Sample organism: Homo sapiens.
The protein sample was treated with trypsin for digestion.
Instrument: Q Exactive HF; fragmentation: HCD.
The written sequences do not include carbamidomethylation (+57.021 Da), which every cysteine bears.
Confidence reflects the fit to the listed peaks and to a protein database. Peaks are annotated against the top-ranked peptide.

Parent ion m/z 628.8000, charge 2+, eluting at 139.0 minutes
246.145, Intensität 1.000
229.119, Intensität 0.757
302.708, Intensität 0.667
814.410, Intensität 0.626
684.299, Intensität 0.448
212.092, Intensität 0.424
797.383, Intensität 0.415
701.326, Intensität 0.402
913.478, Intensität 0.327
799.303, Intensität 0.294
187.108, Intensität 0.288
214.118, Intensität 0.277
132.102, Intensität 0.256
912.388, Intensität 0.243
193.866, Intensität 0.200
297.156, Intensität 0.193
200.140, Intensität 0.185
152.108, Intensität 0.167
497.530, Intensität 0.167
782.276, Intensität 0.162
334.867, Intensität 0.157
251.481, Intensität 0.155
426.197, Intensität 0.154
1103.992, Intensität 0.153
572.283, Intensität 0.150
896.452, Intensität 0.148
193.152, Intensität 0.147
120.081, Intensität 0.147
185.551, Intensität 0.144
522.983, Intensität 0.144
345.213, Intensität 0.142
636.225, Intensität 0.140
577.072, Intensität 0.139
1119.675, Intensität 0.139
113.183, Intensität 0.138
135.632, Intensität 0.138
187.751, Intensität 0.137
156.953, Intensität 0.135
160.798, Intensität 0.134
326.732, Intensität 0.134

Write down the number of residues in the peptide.
The peptide is 10 residues long.

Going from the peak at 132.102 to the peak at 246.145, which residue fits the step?
The residue mass of asparagine (N) is 114.043, which matches the gap of 114.043.

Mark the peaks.
| m/z | ion |
|---|---|
| 132.10 | y1 |
| 246.15 | y2 |
| 345.21 | y3 |
| 799.30 | b6 |
| 912.39 | b7 |
| 229.12 | y2-NH3 |
| 572.28 | b5-H3PO4 |
| 701.33 | b6-H3PO4 |
| 782.28 | b6-NH3 |
| 814.41 | b7-H3PO4 |
| 913.48 | b8-H3PO4 |
| 214.12 | int VN |
| 120.08 | imm. F |

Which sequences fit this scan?
1) QFVS[Phospho]QELVNL [0.99]

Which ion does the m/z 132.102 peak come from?
m/z 132.102 is y1: the last residue (L), charge 1+.

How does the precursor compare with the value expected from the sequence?
We calculate m/z 628.7998, so the error is +0.4 ppm.

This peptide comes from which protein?
Alpha/beta hydrolase domain-containing protein 17B (ABHD17B, Q5VST6), residues 279 to 288.